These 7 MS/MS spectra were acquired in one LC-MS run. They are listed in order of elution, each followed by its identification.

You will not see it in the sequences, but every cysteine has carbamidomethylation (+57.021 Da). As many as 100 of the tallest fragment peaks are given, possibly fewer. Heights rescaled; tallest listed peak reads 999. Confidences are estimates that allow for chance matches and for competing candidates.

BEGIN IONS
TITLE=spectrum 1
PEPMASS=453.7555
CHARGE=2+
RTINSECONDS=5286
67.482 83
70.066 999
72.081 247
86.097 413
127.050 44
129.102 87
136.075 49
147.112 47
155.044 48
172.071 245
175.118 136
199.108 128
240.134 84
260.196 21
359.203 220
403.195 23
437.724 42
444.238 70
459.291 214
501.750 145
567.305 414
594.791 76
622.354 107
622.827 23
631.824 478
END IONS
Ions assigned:
mz,ion
86.10,imm L/I
129.10,y1-H2O
136.08,imm Y
147.11,y1
155.04,b2-NH3
172.07,b2
260.20,y2
459.29,y4
622.35,y5
Call: GNLYAQLK - almost certain, 99%
Intensity explained: 28%; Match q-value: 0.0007

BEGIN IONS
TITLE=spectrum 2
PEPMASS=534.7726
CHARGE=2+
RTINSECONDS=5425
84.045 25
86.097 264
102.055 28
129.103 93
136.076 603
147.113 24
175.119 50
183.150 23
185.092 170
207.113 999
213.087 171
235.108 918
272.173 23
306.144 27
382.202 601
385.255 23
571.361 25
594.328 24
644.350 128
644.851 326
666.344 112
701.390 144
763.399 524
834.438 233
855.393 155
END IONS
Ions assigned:
mz,ion
84.05,imm E-H2O
86.10,imm L/I
102.06,imm E
129.10,y1-H2O
136.08,imm Y
147.11,y1
207.11,a2
235.11,b2
306.14,b3
382.20,y6++
666.34,y5
763.40,y6
834.44,y7
Call: AYAPYENLK - almost certain, 98%
Intensity explained: 78%; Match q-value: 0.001

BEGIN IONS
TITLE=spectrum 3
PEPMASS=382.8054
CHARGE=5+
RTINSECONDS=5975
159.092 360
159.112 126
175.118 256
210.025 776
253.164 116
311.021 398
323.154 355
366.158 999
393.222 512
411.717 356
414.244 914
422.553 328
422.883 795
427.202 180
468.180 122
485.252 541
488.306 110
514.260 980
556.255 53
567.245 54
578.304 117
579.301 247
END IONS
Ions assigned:
mz,ion
175.12,y1
253.16,b2-NH3
411.72,y7++
414.24,y4
485.25,y8++
514.26,b4
578.30,y10++
579.30,b15+++
Call: LREDIQSVFHRDPAAR - highly likely, 90%
Intensity explained: 41%; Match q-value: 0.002

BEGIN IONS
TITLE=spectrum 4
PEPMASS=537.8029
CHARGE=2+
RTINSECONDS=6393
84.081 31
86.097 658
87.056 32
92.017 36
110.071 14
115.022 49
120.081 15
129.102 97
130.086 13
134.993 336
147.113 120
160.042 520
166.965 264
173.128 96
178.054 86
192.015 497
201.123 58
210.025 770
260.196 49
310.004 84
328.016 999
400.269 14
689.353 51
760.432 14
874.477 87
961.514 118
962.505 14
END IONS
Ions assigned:
mz,ion
84.08,imm K-NH3
86.10,imm L/I
87.06,imm N
129.10,y1-H2O
130.09,y1-NH3
147.11,y1
173.13,a2
201.12,b2
260.20,y2
760.43,y6
874.48,y7
961.51,y8
Call: LSNNCLLLK - almost certain, 99%
Intensity explained: 27%; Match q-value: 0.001

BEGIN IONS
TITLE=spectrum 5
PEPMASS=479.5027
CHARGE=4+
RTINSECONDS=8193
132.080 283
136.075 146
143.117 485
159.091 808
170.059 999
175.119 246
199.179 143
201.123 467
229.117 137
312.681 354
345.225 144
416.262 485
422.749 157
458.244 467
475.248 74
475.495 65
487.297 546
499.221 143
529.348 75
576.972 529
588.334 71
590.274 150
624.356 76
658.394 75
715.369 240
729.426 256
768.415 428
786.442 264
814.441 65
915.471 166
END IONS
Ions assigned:
mz,ion
159.09,imm W
175.12,y1
201.12,internal DL-CO
229.12,internal DL
312.68,y5++
416.26,y3
458.24,y8++
475.25,p-NH3++++
475.50,p-NH3++++ isotope
487.30,y4
576.97,y16+++
624.36,y5
768.42,y7
915.47,y8
Call: WSGSRVDLVFGSHAQLR - highly likely, 90%
Intensity explained: 57%; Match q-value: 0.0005

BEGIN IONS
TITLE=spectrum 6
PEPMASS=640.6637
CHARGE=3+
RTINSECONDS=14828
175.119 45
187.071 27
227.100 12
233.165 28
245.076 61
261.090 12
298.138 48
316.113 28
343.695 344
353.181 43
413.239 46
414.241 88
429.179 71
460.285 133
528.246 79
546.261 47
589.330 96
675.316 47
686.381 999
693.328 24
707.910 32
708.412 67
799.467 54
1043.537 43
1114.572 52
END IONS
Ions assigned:
mz,ion
175.12,y1
187.07,internal AD
227.10,internal PE
245.08,internal DE
298.14,b3-H2O
316.11,internal ADE
343.70,y6++
429.18,b4-H2O
460.29,y4
528.25,b5-H2O
546.26,b5
589.33,y5
675.32,b6-H2O
686.38,y6
693.33,b6
799.47,y7
1043.54,y9
1114.57,y10
Call: ESVMVFIADELPEATIR - almost certain, 99%
Intensity explained: 88%; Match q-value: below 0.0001

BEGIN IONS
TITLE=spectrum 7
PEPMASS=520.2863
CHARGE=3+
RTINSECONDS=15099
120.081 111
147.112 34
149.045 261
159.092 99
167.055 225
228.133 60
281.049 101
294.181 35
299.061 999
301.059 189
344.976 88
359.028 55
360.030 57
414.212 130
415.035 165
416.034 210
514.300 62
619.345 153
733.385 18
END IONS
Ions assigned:
mz,ion
120.08,imm F
147.11,y1
159.09,imm W
228.13,b2
294.18,y2
414.21,b3
619.35,y5
733.39,y6
Call: INWLWINPEVFK - almost certain, 99%
Intensity explained: 21%; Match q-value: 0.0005

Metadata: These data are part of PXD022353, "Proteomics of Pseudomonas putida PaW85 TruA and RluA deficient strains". organism=Pseudomonas putida KT2440. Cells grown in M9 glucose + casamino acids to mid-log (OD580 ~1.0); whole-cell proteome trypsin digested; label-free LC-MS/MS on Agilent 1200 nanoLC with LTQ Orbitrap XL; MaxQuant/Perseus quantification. The sample: strain: PaW85 (KT2440 isogenic); material: whole cells; genotype: rluA deletion; medium: M9 glucose + casamino acids; time: mid-log phase. Cleaved with trypsin. Instrument of acquisition: LTQ Orbitrap XL.